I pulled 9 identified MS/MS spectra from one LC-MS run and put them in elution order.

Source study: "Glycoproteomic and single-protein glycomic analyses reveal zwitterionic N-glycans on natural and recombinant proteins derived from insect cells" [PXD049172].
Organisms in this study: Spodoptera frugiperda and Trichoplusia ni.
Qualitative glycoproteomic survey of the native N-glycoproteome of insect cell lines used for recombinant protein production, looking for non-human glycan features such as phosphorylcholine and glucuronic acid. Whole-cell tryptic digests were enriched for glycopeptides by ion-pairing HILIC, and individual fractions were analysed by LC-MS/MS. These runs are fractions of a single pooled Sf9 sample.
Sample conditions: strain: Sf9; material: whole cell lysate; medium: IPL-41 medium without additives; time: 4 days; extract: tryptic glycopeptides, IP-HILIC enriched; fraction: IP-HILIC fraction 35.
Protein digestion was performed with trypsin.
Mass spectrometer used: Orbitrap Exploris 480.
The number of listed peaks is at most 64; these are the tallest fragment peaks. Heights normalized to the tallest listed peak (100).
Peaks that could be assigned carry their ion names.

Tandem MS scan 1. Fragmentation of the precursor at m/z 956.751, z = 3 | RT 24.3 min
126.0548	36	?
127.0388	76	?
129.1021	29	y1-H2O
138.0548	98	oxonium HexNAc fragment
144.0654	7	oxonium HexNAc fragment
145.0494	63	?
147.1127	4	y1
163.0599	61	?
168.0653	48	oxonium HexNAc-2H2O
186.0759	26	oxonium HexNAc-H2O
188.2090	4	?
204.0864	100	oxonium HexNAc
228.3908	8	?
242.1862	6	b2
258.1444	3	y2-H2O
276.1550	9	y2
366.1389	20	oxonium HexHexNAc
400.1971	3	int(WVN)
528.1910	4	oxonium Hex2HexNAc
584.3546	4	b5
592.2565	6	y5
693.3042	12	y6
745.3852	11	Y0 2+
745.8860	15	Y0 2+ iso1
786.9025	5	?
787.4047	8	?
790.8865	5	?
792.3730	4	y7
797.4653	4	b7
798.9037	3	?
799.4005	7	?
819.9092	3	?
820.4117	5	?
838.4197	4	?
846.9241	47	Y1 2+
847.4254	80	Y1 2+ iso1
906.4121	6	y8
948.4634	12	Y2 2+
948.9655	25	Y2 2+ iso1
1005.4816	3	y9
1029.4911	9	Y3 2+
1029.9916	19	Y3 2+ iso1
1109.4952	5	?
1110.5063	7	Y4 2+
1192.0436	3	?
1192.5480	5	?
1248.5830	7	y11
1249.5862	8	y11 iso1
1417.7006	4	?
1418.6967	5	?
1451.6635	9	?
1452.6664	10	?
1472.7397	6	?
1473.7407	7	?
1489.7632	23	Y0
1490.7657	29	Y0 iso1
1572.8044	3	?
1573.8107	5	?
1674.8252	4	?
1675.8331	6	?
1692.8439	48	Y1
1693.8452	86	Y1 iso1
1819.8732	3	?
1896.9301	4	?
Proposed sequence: IKGWVN(HexNAc2Hex6)VTSNDEK, 90%
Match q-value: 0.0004

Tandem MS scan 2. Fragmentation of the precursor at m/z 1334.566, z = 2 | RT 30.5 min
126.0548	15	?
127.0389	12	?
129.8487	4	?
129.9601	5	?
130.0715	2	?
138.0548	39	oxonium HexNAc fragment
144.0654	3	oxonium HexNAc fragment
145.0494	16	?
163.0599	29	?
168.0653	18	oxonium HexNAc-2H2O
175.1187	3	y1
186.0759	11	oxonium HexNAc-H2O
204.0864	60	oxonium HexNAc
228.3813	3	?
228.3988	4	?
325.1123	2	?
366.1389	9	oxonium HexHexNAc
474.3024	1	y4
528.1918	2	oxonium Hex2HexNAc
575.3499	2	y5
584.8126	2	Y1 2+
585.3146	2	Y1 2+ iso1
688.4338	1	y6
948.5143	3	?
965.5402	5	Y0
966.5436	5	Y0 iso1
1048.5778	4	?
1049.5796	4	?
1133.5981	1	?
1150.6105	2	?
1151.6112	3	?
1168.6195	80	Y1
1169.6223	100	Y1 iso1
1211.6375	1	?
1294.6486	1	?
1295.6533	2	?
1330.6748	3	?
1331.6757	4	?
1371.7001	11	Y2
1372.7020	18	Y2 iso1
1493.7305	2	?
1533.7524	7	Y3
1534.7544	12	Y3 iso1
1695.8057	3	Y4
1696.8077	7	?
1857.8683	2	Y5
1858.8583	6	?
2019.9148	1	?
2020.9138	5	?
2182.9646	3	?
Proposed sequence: YN(HexNAc2Hex8)ITTVVR, 90%
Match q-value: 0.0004

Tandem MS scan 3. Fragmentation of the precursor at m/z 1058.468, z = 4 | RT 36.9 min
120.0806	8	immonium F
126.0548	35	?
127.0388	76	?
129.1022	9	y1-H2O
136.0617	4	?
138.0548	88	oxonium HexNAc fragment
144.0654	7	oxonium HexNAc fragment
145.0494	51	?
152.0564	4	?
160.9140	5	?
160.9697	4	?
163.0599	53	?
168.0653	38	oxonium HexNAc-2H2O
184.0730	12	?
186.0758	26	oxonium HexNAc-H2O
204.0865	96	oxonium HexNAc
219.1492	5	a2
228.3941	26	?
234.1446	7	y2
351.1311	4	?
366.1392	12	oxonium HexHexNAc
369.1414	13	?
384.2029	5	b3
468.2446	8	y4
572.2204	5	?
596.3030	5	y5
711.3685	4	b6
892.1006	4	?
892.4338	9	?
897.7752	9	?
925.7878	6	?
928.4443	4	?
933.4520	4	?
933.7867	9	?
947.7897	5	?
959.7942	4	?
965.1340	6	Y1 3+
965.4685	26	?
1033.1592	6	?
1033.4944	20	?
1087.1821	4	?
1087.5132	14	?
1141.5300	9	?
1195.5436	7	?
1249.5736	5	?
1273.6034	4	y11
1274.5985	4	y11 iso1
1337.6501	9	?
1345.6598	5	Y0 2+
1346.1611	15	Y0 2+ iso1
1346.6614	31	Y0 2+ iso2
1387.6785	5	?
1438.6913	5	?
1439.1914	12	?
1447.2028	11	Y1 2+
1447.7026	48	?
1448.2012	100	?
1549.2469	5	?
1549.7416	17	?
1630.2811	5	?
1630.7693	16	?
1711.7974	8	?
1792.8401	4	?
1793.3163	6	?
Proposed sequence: VFHNGRPYGKFN(HexNAc2Hex7)GTEYNIQSFSK, 90%
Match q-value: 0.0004 | Source protein: SFRICE_025575 (LOC118271846, A0A2H1X1S4)

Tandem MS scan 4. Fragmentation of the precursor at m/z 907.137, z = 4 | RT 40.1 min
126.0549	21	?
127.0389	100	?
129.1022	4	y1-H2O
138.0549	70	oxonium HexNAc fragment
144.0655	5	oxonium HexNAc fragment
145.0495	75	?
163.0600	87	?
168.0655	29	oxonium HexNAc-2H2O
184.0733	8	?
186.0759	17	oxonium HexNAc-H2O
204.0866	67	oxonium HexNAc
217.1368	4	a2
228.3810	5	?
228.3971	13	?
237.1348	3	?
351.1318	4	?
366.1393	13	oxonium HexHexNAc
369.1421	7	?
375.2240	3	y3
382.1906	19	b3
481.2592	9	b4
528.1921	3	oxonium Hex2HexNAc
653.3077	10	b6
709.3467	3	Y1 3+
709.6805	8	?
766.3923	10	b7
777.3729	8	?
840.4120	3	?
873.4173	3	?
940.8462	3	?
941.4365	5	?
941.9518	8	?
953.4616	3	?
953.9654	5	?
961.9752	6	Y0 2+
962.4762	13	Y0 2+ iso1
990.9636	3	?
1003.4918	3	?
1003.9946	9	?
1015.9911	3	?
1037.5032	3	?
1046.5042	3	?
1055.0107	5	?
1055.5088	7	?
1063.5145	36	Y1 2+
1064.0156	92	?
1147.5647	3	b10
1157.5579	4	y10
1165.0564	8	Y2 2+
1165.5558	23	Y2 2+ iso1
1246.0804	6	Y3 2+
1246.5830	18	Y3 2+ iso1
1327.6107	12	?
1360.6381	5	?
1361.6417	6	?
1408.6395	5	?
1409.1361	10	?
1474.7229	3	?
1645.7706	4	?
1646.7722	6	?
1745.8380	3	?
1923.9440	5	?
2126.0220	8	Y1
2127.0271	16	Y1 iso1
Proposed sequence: MIHVGDLPFHN(HexNAc2Hex8)GTEVEK, 90%
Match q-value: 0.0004

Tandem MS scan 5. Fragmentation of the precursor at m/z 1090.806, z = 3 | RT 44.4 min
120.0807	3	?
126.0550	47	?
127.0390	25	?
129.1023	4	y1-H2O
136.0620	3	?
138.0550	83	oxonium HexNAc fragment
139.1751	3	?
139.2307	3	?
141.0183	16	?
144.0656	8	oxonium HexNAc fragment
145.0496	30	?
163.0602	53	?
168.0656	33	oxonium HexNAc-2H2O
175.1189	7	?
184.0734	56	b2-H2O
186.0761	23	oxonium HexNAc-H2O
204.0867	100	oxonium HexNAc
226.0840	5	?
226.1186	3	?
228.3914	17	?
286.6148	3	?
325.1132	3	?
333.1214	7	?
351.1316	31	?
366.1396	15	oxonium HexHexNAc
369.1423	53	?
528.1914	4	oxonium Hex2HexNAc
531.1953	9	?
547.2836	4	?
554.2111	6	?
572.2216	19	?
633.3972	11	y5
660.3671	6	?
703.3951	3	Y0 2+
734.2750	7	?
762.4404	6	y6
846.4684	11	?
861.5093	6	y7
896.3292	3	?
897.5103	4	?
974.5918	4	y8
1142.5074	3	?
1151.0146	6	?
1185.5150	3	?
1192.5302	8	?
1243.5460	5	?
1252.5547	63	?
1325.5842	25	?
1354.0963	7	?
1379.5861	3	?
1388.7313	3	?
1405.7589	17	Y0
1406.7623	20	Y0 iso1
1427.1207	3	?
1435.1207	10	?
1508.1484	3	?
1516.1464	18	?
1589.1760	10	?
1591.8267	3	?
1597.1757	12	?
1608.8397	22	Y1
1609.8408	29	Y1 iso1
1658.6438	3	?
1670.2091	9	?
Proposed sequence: N(HexNAc2Hex9)STEIVEPYILK, 90%
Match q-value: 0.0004

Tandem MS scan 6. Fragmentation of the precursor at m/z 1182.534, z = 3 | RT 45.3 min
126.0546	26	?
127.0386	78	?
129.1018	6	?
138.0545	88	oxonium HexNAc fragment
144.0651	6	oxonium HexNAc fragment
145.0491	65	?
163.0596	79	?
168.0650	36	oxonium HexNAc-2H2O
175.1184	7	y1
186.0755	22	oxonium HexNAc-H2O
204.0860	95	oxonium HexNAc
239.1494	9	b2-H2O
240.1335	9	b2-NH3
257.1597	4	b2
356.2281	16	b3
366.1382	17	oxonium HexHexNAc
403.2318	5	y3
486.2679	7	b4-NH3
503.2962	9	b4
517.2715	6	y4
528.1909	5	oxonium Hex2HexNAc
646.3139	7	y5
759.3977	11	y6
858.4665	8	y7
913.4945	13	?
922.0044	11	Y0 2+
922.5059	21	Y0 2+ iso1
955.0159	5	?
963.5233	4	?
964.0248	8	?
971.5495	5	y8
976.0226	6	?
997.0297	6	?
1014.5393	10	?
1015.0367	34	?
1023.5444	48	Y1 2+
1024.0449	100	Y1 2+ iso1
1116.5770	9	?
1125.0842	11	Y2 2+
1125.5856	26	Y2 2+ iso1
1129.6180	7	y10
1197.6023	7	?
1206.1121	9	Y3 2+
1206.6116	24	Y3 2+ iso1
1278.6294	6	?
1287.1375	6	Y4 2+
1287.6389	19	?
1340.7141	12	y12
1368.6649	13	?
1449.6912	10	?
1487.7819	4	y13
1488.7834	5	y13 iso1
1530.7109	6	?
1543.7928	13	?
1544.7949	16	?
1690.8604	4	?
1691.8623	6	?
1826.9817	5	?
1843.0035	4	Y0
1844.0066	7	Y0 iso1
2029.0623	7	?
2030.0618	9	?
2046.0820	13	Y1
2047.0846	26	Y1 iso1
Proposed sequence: QKVFPN(HexNAc2Hex8)GTLVIENVER, 90%
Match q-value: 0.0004

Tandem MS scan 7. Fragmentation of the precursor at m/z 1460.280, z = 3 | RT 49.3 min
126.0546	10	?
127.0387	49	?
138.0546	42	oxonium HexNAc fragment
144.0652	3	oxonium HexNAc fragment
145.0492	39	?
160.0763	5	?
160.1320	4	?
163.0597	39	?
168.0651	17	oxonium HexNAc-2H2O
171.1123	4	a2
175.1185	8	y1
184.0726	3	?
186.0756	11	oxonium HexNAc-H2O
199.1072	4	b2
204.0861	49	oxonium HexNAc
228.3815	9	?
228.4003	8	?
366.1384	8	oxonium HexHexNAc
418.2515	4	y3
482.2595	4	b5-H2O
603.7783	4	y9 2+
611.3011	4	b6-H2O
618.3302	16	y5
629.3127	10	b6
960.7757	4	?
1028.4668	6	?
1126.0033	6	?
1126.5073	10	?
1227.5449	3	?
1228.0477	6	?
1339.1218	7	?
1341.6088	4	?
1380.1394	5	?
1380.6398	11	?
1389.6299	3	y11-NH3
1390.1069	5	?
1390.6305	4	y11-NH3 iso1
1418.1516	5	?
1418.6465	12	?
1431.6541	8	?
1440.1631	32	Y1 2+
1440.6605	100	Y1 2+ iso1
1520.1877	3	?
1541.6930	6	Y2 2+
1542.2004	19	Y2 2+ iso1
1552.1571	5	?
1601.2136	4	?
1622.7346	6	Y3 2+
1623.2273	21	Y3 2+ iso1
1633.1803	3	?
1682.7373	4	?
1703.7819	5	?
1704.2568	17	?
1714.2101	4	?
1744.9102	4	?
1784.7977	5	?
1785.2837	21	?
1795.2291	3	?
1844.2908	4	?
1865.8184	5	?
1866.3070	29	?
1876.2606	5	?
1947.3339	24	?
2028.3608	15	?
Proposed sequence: TPTSLEPC(cam)GNN(HexNAc2Hex8)VTVFYYDAESRR, 90%
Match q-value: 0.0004

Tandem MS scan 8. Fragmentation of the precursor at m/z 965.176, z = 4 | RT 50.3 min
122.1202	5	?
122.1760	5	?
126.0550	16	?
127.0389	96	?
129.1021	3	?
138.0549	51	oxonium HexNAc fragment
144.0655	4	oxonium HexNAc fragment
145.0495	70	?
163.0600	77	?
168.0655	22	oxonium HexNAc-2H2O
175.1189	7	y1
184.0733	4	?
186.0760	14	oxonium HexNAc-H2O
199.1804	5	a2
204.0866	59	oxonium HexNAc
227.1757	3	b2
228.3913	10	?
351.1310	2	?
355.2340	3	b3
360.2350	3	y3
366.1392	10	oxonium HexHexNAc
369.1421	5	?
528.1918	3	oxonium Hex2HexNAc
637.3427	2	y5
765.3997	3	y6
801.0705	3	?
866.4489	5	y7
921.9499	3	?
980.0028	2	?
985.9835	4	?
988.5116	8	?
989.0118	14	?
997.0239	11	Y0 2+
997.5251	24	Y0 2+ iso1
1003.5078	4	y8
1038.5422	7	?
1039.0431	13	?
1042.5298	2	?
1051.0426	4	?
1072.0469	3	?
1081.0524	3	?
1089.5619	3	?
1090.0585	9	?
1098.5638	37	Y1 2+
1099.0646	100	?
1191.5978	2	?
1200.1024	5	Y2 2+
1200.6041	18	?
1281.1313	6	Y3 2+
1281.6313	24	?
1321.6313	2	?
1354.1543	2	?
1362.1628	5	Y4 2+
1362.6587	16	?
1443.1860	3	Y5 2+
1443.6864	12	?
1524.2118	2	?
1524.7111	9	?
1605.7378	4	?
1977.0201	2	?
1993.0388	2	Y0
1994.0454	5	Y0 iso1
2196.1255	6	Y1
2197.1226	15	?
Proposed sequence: LLQFNLFN(HexNAc2Hex9)HTQNYGKR, 90%
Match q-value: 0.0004

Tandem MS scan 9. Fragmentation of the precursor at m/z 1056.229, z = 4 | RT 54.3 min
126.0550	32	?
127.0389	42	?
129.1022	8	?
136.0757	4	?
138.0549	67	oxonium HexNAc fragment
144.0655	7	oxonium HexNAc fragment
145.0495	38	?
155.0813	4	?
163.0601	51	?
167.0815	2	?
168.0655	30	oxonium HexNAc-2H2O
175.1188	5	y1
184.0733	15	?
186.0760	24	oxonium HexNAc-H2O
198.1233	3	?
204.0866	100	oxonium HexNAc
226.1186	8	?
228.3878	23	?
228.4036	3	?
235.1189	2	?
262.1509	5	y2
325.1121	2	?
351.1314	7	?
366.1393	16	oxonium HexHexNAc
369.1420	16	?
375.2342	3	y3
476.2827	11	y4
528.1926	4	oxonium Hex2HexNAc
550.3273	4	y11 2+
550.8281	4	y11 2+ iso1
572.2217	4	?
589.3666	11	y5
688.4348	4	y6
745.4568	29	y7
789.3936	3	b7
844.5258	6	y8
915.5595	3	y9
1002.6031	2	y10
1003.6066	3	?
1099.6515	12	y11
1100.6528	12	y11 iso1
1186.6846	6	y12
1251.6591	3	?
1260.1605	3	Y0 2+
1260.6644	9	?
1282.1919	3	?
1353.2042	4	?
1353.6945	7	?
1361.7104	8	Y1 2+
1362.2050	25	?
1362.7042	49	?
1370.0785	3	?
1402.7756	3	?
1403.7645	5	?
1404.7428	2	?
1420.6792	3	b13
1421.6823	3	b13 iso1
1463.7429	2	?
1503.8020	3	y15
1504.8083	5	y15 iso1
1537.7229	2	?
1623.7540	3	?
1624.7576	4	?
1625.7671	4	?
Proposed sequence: C(cam)KSATQLN(HexNAc2Hex8)LTSESPSAVGVLTLSR, 90%
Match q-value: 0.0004